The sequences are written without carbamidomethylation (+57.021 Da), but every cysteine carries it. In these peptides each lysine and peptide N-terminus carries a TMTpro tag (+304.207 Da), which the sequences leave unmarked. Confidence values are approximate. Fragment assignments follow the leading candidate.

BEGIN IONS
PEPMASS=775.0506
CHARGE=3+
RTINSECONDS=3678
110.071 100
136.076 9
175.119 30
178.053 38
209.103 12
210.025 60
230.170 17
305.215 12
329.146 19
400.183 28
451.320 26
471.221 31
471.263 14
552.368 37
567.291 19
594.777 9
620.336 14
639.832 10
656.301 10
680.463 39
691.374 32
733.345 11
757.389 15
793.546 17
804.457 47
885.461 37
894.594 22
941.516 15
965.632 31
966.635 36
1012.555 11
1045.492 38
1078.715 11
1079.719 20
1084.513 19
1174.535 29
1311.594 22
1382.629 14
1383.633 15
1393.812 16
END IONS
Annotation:
y1 175.119
y8 885.461
y9 1045.492
y10 1174.535
y11 1311.594
y11²⁺ 656.301
y12 1382.629
b2 620.336
b3 691.374
b4 804.457
b5 941.516
b5²⁺ 471.263
b6 1012.555
b8²⁺ 639.832
HA internal 209.103
immonium H 110.071
whole tag 305.215
y12+i 1383.633
Sequences that fit:
- WEALHAHECPCGPSLVR - 99%
Modified residues: only the fixed ones | Chemical formula: C95[13C]7H156N28[15N]2O28S2 | Theoretical neutral mass: 2322.1322 Da | Error: -1.0 ppm | Protein match: Holocytochrome c-type synthase (Hccs, P53702) | Residues: 172-188

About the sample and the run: The study covers Acyrthosiphon pisum and Mus musculus. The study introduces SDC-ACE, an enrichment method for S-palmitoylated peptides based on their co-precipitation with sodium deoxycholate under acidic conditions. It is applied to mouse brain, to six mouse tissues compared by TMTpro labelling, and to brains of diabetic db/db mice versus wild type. Sample conditions: material: tissue membrane protein fraction (pooled TMT mix of six tissues); tmt channels: kidney, heart, brain, liver, brown adipose tissue, white adipose tissue (2 replicates each), tissue mixture; extract: SDC-ACE enriched de-palmitoylated peptides; method: TMTpro labelling, high pH RP fractionation, Orbitrap Exploris 480, HCD; fraction: high pH fraction 04. Proteolysis was carried out with trypsin. The experiment used HCD for fragmentation.